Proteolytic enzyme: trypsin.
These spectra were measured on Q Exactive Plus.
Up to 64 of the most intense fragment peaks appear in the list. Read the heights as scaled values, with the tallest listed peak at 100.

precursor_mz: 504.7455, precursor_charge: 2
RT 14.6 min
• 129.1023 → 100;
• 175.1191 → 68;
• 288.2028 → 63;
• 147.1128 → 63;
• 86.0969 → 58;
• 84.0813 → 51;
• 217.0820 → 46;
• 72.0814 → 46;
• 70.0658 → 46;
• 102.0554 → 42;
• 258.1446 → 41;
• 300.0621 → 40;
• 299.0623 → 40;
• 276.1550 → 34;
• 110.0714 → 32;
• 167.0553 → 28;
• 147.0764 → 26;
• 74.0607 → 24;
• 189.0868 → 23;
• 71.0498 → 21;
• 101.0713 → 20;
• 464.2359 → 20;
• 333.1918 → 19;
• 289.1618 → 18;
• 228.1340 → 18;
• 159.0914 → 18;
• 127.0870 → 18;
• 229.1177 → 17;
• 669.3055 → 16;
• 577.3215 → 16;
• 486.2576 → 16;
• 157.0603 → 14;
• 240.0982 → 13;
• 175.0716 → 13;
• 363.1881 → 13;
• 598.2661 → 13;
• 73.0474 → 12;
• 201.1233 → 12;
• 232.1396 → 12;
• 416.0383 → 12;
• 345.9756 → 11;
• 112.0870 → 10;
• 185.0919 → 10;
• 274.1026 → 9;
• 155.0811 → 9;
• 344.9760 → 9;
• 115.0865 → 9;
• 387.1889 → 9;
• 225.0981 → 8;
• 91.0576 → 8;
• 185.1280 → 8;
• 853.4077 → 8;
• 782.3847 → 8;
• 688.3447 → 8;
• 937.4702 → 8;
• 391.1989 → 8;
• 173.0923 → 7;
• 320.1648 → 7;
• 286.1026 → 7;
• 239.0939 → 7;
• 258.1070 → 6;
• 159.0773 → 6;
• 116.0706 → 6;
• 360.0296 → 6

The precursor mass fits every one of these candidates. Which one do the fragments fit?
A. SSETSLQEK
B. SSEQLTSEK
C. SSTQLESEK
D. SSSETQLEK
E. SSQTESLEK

Answer: B

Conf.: confident
Fragment ions:
mz,ion
74.06,immonium T
84.08,immonium K-NH3
86.10,immonium L/I
101.07,immonium Q
102.06,immonium E
129.10,y1-H2O
147.08,a2
147.11,y1
157.06,b2-H2O
175.07,b2
258.14,y2-H2O
276.16,y2
286.10,b3-H2O
289.16,y5 2+
363.19,y3
464.24,y4
577.32,y5
688.34,y6-NH3